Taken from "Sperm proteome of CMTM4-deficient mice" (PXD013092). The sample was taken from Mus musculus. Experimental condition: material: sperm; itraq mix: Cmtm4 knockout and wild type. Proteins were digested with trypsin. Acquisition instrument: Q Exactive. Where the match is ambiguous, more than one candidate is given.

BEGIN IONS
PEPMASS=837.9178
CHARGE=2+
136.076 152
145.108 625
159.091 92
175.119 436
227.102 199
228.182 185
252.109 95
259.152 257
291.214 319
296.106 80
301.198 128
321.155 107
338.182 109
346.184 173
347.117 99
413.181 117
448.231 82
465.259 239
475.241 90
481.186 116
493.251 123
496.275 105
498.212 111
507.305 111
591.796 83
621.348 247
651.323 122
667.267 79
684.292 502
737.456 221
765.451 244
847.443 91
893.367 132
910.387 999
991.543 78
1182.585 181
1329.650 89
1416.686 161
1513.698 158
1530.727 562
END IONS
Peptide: [iTRAQ4plex]-NSFK[iTRAQ4plex]PEWC[Carbamidomethyl]YR
Estimated confidence: 99%
Modifications: an iTRAQ 4-plex tag on the N-terminus, an iTRAQ 4-plex tag on K4 and carbamidomethylation on C8
Calculated mass: 1673.8228 Da
Precursor error: -1.0 ppm
Bonds covered: 8 of 9
Source protein: Stabilizer of axonemal microtubules 1 (Saxo1, B1AXP3)
Location: 52-61
Protein's organism: Mus musculus
Observed mass: 1673.821 Da
Order not shown by the fragments: P5-E6
Matched peaks: 175.119 y1 +R, 338.182 y2 +Y, 498.212 y3 +C[Carbamidomethyl], 684.292 y4 +W, 910.387 y6 +PE, 1182.585 y7 +K[iTRAQ4plex], 591.796 y7^2, 1329.650 y8 +F, 1416.686 y9 +S, 259.152 b1 +[iTRAQ4plex]-N, 346.184 b2 +S, 493.251 b3 +F, 765.451 b4 +K[iTRAQ4plex], 991.543 b6 +PE, 496.275 b6^2, 321.155 y2-NH3, 481.186 y3-NH3, 667.267 y4-NH3, 893.367 y6-NH3, 475.241 b3-H2O, 465.259 a3, 737.456 a4, 227.102 int(PE), 347.117 int(WC[Carbamidomethyl]), 413.181 int(PEW), 507.305 int(SFK[iTRAQ4plex]), 136.076 imm(Y), 159.091 imm(W), 145.108 tag ion